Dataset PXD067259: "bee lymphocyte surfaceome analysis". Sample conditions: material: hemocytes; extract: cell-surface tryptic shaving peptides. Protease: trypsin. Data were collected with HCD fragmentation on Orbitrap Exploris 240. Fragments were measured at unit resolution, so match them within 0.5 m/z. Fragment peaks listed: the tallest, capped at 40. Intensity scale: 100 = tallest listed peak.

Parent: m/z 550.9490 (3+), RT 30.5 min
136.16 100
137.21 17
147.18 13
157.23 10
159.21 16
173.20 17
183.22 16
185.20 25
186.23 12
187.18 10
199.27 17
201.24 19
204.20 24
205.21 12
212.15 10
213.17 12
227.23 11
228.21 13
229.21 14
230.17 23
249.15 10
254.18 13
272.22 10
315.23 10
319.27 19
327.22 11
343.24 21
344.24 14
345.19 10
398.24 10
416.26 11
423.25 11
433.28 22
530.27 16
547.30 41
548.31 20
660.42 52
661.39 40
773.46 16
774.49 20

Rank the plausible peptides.
ISAAIDSGYILNNDGK (99%)

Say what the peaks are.
136.16: Y immonium, 147.18: y1, 173.20: a2, 183.22: b2-H2O, 201.24: b2, 204.20: y2, 254.18: b3-H2O, 272.22: b3, 315.23: a4, 319.27: y3, 343.24: b4, 416.26: y4-NH3, 433.28: y4, 530.27: y5-NH3, 547.30: y5, 548.31: y5 isotope, 660.42: y6, 773.46: y7

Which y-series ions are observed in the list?
y1, y2, y3, y4, y5, y6 and y7.

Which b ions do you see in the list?
b2, b3 and b4.

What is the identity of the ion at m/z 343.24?
m/z 343.24 is identified as b4, representing the first 4 residues (ISAA), charge 1+.

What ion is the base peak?
That peak, m/z 136.16, is Y immonium: the immonium ion of tyrosine.